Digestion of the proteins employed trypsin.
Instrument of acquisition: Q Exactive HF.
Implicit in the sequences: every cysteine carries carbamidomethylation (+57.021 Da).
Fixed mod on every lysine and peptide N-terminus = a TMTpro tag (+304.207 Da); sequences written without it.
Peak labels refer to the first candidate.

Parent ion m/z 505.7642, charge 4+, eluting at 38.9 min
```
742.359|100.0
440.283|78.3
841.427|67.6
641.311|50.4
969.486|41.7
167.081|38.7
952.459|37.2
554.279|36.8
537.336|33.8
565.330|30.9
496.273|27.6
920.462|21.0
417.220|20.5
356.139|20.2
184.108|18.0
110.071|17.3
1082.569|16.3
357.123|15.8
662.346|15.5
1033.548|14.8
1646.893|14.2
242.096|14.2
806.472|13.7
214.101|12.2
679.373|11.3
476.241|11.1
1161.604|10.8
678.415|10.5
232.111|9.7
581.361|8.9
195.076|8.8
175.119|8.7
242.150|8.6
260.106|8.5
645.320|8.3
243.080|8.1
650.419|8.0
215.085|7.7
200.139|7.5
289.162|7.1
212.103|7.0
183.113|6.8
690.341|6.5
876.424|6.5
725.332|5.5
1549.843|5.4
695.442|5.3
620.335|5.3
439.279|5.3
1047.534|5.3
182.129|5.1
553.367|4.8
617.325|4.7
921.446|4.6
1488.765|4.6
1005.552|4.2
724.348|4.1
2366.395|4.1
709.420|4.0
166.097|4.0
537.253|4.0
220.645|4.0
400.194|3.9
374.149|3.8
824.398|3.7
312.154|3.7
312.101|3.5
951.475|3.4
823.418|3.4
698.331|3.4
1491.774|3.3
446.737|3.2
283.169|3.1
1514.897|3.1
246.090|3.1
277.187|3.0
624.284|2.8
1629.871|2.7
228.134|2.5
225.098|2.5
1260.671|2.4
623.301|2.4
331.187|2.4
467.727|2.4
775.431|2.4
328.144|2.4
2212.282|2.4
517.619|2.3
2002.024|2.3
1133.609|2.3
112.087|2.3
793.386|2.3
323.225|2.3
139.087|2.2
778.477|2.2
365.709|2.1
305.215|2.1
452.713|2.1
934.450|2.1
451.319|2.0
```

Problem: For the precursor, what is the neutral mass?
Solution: M = (m/z − 1.00728) × 4 = 2019.028 Da.

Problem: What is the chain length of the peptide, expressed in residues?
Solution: Peptide length = 14 residues.

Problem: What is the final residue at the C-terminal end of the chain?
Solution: Arginine (R).

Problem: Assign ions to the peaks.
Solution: 110.071 = immonium H, 112.087 = immonium R-NH3, 175.119 = y(1), 184.108 = int. NP-CO, 200.139 = int. QV-CO, 212.103 = int. NP, 225.098 = int. SH, 228.134 = int. QV, 242.150 = int. IQ, 246.090 = int. MN, 289.162 = y(2), 305.215 = tag ion, 312.154 = y(5)-H2O 2+, 400.194 = y(3)-NH3, 417.220 = y(3), 476.241 = y(8)-H2O 2+, 537.253 = y(4)-NH3, 554.279 = y(4), 623.301 = y(5)-H2O, 624.284 = y(5)-NH3, 641.311 = y(5), 724.348 = y(6)-H2O, 725.332 = y(6)-NH3, 742.359 = y(6), 823.418 = y(7)-H2O, 824.398 = y(7)-NH3, 841.427 = y(7), 920.462 = b(5)-H2O, 921.446 = b(5)-NH3, 951.475 = y(8)-H2O, 952.459 = y(8)-NH3, 969.486 = y(8), 1033.548 = b(6)-H2O, 1082.569 = y(9), 1161.604 = b(7)-H2O, 1260.671 = b(8)-H2O

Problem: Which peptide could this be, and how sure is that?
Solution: QMNPYIQVTSHQNR
Certainty: secure

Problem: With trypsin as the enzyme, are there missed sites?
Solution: Missed sites: 0.

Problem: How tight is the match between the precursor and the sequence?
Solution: m/z (calc) = 505.7643; error = -0.2 ppm.